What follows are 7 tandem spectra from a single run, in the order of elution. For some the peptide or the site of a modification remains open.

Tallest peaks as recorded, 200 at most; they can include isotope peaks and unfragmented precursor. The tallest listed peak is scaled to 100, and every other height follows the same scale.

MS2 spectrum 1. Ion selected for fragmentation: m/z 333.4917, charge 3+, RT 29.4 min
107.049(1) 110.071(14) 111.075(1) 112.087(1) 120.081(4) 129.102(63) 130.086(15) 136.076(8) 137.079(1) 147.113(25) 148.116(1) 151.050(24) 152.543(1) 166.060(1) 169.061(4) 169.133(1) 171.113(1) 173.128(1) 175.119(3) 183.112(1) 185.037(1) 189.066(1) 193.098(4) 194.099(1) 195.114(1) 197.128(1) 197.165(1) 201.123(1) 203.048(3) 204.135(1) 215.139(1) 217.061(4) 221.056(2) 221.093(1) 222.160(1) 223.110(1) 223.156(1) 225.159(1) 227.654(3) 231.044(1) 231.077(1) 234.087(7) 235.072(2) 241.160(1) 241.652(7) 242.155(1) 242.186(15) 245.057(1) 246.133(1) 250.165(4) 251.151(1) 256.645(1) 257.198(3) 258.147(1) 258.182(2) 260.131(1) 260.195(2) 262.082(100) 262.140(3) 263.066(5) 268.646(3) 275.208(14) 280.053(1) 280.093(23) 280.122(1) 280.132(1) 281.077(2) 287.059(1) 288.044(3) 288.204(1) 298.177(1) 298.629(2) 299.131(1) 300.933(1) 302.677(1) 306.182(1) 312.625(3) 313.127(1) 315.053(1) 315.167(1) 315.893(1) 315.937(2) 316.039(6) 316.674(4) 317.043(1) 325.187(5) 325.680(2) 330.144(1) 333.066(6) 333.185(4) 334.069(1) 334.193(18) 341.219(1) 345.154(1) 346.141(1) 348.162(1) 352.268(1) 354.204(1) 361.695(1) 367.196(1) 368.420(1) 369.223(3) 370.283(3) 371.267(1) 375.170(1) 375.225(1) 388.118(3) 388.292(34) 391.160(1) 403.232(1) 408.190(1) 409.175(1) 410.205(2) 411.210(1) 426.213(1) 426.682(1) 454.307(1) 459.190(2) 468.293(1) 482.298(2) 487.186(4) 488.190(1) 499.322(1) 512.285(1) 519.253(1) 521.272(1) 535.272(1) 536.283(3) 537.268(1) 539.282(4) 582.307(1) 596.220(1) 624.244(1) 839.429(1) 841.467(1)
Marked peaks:
147.113: y1
262.140: y2
375.225: y3
512.285: y4
256.645: y4++
306.182: y5++
361.695: y6++
426.213: y7++
388.118: b3
487.186: b4
624.244: b5
312.625: b5++
426.682: b7++
129.102: y1-H2O
130.086: y1-NH3
459.190: a4
110.071: imm(H)
111.075: imm(H) iso1
148.116: y1 iso1
313.127: b5++ iso1
488.190: b4 iso1
Best hit: M[Oxidation]EE[Dehydrated]VHIDK, probability 45% / M[Oxidation]E[Dehydrated]EVHIDK, probability 45%
The site of the modification is ambiguous.

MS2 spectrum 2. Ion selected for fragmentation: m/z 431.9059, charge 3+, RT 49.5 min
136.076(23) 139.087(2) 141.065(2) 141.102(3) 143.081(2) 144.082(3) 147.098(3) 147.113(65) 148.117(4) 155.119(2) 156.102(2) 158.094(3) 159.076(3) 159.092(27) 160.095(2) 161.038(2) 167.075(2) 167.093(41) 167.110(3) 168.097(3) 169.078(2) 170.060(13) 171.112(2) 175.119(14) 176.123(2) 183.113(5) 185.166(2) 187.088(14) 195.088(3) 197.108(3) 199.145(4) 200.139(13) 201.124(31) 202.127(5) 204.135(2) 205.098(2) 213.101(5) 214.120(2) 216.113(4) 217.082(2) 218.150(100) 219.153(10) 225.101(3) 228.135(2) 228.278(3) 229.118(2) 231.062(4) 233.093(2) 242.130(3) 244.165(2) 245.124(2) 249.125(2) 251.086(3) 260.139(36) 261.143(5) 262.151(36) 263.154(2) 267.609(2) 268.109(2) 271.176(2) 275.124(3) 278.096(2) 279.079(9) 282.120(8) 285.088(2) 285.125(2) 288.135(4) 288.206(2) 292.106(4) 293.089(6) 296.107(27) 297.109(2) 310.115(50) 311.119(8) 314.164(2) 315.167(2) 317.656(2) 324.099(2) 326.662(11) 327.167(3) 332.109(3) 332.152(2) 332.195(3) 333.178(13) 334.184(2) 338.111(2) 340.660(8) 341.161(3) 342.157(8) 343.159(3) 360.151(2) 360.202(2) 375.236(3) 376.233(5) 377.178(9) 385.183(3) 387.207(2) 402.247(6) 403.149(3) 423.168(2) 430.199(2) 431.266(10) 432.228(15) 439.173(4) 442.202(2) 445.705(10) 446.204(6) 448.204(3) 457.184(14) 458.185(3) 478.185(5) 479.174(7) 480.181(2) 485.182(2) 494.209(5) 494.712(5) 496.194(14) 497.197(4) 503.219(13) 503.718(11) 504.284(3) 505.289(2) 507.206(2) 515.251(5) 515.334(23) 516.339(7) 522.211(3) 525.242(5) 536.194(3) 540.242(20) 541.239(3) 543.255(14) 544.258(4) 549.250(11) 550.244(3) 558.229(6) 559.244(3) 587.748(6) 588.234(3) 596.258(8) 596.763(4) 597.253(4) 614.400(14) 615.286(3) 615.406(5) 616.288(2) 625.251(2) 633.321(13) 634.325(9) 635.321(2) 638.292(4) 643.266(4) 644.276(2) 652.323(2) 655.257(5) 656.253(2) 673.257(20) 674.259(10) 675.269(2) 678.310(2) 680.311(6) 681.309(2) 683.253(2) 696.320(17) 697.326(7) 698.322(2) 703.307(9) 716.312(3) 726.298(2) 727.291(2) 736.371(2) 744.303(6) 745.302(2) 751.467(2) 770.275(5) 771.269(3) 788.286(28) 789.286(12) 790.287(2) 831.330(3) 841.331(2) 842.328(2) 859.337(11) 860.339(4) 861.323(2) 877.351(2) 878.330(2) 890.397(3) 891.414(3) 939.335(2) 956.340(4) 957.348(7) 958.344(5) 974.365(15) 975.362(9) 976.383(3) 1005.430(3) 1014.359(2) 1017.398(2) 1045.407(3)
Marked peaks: no ion series assigned
Best hit: none found

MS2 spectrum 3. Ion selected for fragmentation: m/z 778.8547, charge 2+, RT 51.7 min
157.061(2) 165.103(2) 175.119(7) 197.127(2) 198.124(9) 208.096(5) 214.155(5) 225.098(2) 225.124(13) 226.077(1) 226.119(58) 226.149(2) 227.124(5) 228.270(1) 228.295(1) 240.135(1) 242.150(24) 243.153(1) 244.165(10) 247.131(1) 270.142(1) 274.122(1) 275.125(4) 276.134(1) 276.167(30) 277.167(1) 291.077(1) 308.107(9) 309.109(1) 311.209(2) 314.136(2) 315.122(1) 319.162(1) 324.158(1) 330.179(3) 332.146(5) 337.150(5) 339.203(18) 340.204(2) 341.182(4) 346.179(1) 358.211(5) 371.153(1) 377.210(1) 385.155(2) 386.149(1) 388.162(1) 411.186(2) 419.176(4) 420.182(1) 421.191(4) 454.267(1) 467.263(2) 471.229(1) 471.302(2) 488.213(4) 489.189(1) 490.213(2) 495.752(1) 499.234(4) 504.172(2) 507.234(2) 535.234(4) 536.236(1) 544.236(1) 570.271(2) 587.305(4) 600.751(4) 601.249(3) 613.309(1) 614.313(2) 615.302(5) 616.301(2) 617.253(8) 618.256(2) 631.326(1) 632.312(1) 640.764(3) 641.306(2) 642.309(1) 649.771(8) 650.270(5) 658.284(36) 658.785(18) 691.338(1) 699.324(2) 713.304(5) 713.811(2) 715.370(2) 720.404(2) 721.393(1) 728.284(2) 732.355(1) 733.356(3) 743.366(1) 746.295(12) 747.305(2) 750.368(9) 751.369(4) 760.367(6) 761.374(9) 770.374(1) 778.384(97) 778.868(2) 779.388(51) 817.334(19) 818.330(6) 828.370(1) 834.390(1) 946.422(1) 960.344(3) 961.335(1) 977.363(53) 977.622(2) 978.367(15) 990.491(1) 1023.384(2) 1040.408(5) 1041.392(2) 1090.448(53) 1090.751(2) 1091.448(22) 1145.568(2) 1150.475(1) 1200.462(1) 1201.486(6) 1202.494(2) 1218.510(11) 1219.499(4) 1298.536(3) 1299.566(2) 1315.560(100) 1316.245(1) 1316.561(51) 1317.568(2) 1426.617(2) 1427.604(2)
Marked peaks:
175.119: y1
276.167: y2
488.213: y4
617.253: y5
746.295: y6
817.334: y7
977.363: y8
489.189: y8++
1090.448: y9
1218.510: y10
1315.560: y11
658.284: y11++
242.150: b2
339.203: b3
467.263: b4
728.284: y6-H2O
960.344: y8-NH3
1201.486: y10-NH3
600.751: y10-H2O++
1298.536: y11-NH3
649.771: y11-NH3++
713.304: y12-H2O++
225.124: b2-NH3
214.155: a2
311.209: a3
198.124: int QP-CO
226.119: int QP
274.122: int IC[Carbamidomethyl]
499.234: int PQIC[Carbamidomethyl]
570.271: int PQIC[Carbamidomethyl]A
227.124: int QP iso1
243.153: b2 iso1
277.167: y2 iso1
340.204: b3 iso1
601.249: y10-H2O++ iso1
618.256: y5 iso1
650.270: y11-NH3++ iso1
658.785: y11++ iso1
713.811: y12-H2O++ iso1
747.305: y6 iso1
818.330: y7 iso1
978.367: y8 iso1
1091.448: y9 iso1
1202.494: y10-NH3 iso1
1316.561: y11 iso1
1317.568: y11 iso2
Best hit: IQPQIC[Carbamidomethyl]AEED[Dehydrated]DTR, probability 40% / IQPQIC[Carbamidomethyl]AEEDD[Dehydrated]TR, probability 40%
The site of the modification is ambiguous.

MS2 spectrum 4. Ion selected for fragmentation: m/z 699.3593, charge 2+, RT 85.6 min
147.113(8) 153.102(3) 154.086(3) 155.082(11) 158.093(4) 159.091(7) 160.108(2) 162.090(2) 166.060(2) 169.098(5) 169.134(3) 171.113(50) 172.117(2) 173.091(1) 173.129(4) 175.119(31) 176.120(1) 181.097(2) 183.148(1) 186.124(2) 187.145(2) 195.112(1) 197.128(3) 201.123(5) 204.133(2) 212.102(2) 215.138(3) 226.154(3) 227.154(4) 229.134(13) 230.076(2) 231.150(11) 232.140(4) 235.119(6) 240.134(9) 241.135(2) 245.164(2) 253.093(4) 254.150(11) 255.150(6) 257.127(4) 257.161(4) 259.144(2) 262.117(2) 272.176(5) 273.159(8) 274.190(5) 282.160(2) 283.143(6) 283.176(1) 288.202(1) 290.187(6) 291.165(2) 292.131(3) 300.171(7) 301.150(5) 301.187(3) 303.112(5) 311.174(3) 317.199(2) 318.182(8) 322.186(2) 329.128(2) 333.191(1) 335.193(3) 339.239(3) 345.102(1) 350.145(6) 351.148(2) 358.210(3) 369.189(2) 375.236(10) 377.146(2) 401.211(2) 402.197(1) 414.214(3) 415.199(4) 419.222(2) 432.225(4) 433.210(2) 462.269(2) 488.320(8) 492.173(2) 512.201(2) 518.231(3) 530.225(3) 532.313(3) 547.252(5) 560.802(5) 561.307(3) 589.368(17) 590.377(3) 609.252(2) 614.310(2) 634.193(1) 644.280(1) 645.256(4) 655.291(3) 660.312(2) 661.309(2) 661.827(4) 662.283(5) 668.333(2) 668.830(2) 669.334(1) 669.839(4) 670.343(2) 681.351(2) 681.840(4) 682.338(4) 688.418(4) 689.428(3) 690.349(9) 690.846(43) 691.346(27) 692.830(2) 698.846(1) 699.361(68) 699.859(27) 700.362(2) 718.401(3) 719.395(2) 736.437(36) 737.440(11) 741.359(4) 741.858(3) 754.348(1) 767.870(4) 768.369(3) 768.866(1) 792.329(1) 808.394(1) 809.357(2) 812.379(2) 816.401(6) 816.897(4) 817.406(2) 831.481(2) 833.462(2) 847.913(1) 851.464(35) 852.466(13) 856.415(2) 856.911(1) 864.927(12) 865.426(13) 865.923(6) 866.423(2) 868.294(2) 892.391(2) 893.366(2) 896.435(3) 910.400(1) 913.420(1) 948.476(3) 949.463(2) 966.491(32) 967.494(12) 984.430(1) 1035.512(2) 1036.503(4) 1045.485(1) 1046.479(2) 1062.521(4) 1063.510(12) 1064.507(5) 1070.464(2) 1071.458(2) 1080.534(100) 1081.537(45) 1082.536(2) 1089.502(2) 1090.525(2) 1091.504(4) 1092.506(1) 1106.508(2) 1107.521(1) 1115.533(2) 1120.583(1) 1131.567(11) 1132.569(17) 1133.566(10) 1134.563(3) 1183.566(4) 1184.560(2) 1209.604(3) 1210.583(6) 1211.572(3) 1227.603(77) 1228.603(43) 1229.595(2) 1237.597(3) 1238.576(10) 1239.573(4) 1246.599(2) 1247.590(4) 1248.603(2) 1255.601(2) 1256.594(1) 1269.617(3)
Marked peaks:
175.119: y1
274.190: y2
375.236: y3
488.320: y4
589.368: y5
736.437: y6
851.464: y7
966.491: y8
1080.534: y9
1227.603: y10
614.310: y10++
171.113: b1
318.182: b2
432.225: b3
547.252: b4
662.283: b5
910.400: b7
158.093: y1-NH3
257.161: y2-NH3
358.210: y3-NH3
948.476: y8-H2O
949.463: y8-NH3
1062.521: y9-H2O
1063.510: y9-NH3
1210.583: y10-NH3
300.171: b2-H2O
414.214: b3-H2O
415.199: b3-NH3
530.225: b4-NH3
645.256: b5-NH3
792.329: b6-NH3
892.391: b7-H2O
893.366: b7-NH3
1106.508: b9-H2O
290.187: a2
690.349: parent-H2O++
690.846: parent-NH3++
699.361: parent++
173.129: int TV-CO
187.145: int TL-CO
197.128: int TL-H2O
201.123: int TV
215.138: int TL
230.076: int ND
262.117: int FN
345.102: int NDD
377.146: int FND
492.173: int FNDD
172.117: b1 iso1
176.120: y1 iso1
691.346: parent-NH3++ iso1
699.859: parent++ iso1
700.362: parent++ iso2
737.440: y6 iso1
852.466: y7 iso1
967.494: y8 iso1
1064.507: y9-NH3 iso1
1081.537: y9 iso1
1082.536: y9 iso2
1228.603: y10 iso1
Best hit: [Acetyl]-KFNDDFTLTVR, probability 90%

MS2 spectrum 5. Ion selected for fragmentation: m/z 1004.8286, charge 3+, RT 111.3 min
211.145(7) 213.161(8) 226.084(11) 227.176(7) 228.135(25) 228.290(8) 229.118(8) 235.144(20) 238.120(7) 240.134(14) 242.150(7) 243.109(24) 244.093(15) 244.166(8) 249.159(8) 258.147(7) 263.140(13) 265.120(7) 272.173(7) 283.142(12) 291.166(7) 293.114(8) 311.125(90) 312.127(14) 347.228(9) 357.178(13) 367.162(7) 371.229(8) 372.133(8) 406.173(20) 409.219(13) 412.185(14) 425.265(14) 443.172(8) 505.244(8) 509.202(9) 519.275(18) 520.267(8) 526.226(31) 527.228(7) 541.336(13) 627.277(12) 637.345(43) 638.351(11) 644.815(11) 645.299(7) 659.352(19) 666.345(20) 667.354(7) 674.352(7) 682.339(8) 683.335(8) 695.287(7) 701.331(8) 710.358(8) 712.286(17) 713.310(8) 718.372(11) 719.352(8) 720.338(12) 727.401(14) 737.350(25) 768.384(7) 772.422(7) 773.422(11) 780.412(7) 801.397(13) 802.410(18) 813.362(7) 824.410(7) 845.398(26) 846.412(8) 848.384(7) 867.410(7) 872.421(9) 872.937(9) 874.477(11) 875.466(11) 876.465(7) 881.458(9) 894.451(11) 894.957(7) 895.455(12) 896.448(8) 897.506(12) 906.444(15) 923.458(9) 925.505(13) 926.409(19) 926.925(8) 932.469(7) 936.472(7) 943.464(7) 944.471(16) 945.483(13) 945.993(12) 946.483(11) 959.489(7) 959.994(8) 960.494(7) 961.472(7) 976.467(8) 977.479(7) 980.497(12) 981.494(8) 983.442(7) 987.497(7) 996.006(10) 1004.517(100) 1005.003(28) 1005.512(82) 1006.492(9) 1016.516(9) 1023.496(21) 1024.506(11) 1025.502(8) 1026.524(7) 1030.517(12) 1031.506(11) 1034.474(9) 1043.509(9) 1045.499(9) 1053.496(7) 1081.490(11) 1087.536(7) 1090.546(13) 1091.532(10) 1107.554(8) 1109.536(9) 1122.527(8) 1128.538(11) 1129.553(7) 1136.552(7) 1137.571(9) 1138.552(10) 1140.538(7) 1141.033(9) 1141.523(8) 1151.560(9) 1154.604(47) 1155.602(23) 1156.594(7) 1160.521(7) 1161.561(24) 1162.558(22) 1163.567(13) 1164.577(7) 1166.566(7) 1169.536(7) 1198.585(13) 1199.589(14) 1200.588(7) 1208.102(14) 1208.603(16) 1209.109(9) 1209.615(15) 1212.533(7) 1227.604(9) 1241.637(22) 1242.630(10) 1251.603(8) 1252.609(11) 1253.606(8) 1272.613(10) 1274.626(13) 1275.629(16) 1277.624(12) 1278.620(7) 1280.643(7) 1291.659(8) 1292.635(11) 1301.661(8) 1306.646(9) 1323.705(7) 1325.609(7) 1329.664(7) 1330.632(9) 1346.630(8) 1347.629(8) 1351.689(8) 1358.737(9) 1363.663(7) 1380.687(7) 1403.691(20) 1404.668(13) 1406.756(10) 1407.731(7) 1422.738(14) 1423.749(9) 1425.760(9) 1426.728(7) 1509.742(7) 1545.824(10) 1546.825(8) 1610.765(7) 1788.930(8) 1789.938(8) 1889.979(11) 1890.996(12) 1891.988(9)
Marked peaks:
311.125: y2
258.147: b2
371.229: b3
541.336: b5
727.401: b6
874.477: b7
1090.546: b9
674.352: b11++
1545.824: b13
773.422: b13++
1788.930: b15
1889.979: b16
1208.102: b21++
293.114: y2-H2O
240.134: b2-H2O
1329.664: b11-H2O
936.472: b16-H2O++
1199.589: b21-NH3++
1292.635: b22-NH3++
312.127: y2 iso1
1208.603: b21++ iso1
1209.109: b21++ iso2
1209.615: b21++ iso3
1546.825: b13 iso1
1789.938: b15 iso1
1890.996: b16 iso1
1891.988: b16 iso2
Best hit: KEIGLWFTDKEVVGWTPANENWVYE picked at isotope +2, probability 90%

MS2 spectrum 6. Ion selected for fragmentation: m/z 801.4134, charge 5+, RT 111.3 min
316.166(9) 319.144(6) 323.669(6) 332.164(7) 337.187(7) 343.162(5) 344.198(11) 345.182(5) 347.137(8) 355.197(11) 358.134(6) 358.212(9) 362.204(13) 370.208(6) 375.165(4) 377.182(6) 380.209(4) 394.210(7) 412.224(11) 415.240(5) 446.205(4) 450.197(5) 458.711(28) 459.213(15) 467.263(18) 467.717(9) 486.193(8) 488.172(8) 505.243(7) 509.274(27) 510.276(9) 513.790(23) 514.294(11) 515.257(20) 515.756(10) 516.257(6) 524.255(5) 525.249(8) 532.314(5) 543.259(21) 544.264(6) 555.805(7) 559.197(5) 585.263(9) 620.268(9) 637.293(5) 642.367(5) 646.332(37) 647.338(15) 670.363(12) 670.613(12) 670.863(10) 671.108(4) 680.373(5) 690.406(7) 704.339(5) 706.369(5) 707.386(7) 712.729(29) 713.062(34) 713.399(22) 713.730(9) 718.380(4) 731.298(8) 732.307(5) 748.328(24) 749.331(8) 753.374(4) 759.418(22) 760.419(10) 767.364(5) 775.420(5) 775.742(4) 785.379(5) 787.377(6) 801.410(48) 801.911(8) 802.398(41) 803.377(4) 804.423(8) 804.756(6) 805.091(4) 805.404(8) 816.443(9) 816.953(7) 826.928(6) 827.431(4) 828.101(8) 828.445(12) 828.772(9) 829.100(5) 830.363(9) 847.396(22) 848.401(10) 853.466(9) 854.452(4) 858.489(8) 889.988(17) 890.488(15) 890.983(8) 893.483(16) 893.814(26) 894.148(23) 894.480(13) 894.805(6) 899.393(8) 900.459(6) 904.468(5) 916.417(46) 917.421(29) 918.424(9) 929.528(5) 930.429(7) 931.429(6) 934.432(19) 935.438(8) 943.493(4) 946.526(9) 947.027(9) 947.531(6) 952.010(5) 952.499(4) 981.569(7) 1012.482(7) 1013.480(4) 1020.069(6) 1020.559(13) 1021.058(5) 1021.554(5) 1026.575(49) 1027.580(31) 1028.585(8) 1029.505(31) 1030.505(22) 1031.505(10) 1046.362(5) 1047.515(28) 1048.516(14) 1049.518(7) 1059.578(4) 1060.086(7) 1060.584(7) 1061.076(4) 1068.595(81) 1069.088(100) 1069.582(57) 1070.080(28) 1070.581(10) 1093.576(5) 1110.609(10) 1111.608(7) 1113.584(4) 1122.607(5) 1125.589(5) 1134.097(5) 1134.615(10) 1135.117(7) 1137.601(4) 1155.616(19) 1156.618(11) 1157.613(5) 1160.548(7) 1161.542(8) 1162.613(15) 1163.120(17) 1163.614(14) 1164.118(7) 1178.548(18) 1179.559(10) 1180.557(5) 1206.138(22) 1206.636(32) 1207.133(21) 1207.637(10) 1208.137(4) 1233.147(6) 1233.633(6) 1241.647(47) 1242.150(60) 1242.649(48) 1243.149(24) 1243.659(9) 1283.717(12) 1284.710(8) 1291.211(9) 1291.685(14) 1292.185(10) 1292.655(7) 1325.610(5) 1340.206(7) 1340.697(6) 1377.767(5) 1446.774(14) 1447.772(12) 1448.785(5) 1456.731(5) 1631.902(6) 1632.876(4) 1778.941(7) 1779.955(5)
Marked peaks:
362.204: y3
509.274: y4
646.332: y5
323.669: y5++
759.418: y6
380.209: y6++
858.489: y7
929.528: y8
1026.575: y9
513.790: y9++
1155.616: y10
1283.717: y11
642.367: y11++
1446.774: y12
1631.902: y13
816.443: y13++
1778.941: y14
889.988: y14++
946.526: y15++
1020.069: y16++
680.373: y16+++
1068.595: y17++
712.729: y17+++
1134.097: y18++
1162.613: y19++
775.420: y19+++
1206.138: y20++
804.423: y20+++
1241.647: y21++
828.101: y21+++
1291.211: y22++
893.483: y23+++
377.182: b3
505.243: b4
620.268: b5
748.328: b6
847.396: b7
934.432: b8
1047.515: b9
1178.548: b10
1325.610: b11
344.198: y3-H2O
345.182: y3-NH3
1137.601: y10-H2O
1059.578: y17-H2O++
1060.086: y17-NH3++
1125.589: y18-NH3++
1233.147: y21-NH3++
731.298: b6-NH3
830.363: b7-NH3
916.417: b8-H2O
1029.505: b9-H2O
1160.548: b10-H2O
1161.542: b10-NH3
801.410: parent^5
332.164: int SIM
337.187: int KEP-H2O
343.162: int DQV
347.137: int ASGM
355.197: int KEP
358.212: int PFI
486.193: int NQDQ
543.259: int PVASGM
853.466: int PFIFK[Carbamidomethyl]Y
510.276: y4 iso1
514.294: y9++ iso1
544.264: int PVASGM iso1
647.338: y5 iso1
713.062: y17+++ iso1
713.399: y17+++ iso2
713.730: y17+++ iso3
732.307: b6-NH3 iso1
749.331: b6 iso1
760.419: y6 iso1
804.756: y20+++ iso1
805.091: y20+++ iso2
848.401: b7 iso1
890.488: y14++ iso1
890.983: y14++ iso2
893.814: y23+++ iso1
894.148: y23+++ iso2
894.480: y23+++ iso3
917.421: b8-H2O iso1
918.424: b8-H2O iso2
935.438: b8 iso1
947.027: y15++ iso1
947.531: y15++ iso2
1027.580: y9 iso1
1028.585: y9 iso2
1030.505: b9-H2O iso1
1031.505: b9-H2O iso2
1048.516: b9 iso1
1049.518: b9 iso2
1060.584: y17-NH3++ iso1
1069.088: y17++ iso1
1069.582: y17++ iso2
1070.080: y17++ iso3
1156.618: y10 iso1
1157.613: y10 iso2
1163.120: y19++ iso1
1163.614: y19++ iso2
1164.118: y19++ iso3
1179.559: b10 iso1
1180.557: b10 iso2
1206.636: y20++ iso1
1207.133: y20++ iso2
1207.637: y20++ iso3
1242.150: y21++ iso1
1242.649: y21++ iso2
1243.149: y21++ iso3
1284.710: y11 iso1
1447.772: y12 iso1
1448.785: y12 iso2
1779.955: y14 iso1
Best hit: VYNQDQVSIMFPVASGMPFIFK[Carbamidomethyl]YKEPAVIHFQSK, probability 90%

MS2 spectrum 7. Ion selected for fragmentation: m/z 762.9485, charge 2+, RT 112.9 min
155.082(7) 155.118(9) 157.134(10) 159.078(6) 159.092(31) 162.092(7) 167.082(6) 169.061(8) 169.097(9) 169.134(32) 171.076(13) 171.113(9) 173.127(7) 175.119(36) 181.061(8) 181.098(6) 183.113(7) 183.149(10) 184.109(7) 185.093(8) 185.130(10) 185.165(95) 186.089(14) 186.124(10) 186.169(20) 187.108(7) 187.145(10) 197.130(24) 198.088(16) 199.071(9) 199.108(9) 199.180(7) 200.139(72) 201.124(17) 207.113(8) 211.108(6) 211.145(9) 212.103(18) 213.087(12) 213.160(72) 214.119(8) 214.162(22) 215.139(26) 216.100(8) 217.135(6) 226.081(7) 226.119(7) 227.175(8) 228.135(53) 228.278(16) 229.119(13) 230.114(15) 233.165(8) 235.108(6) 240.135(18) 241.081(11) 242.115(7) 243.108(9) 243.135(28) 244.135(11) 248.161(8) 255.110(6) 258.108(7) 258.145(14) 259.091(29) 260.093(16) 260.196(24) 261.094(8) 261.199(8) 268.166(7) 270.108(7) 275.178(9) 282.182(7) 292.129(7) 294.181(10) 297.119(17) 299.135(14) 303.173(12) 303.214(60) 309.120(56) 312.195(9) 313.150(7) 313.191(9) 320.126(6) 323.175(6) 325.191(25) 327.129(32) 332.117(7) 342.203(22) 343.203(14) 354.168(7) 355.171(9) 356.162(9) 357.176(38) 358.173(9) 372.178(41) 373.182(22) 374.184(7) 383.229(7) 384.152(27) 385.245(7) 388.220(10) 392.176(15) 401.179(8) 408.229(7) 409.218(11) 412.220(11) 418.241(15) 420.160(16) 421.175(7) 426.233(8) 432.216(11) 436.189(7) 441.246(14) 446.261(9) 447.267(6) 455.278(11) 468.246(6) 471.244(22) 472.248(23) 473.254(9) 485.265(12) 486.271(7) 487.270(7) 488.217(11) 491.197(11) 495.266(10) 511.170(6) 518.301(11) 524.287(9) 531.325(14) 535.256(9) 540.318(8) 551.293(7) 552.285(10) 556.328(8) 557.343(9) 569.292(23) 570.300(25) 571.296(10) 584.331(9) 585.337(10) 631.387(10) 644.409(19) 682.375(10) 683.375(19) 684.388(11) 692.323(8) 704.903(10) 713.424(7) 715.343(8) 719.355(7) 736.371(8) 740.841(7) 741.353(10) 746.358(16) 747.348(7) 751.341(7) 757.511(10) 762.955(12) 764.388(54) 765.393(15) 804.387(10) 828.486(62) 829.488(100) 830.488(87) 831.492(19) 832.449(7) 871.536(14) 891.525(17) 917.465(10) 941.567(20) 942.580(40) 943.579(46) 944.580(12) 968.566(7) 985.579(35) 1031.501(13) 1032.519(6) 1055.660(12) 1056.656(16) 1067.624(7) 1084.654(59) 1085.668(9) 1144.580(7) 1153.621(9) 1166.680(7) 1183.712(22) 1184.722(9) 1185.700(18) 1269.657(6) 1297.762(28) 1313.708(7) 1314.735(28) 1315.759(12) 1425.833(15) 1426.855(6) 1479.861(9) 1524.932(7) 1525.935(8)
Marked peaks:
175.119: y1
303.214: y2
418.241: y3
531.325: y4
644.409: y5
871.536: y7
985.579: y8
1084.654: y9
1183.712: y10
1297.762: y11
228.135: b2
441.246: b4
540.318: b5
1067.624: y9-NH3
1166.680: y10-NH3
704.903: y12-NH3++
211.108: b2-NH3
200.139: a2
342.203: int IID
1184.722: y10 iso1
Best hit: VQNVVNNLIIDKR, probability 99%

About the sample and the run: The sample is from Bombyx mori. Conditions of this sample: material: whole animal; time: egg, freshly laid (white); stage: egg. The digest was prepared with trypsin. Note that the data were acquired on Orbitrap Exploris 480 with HCD fragmentation.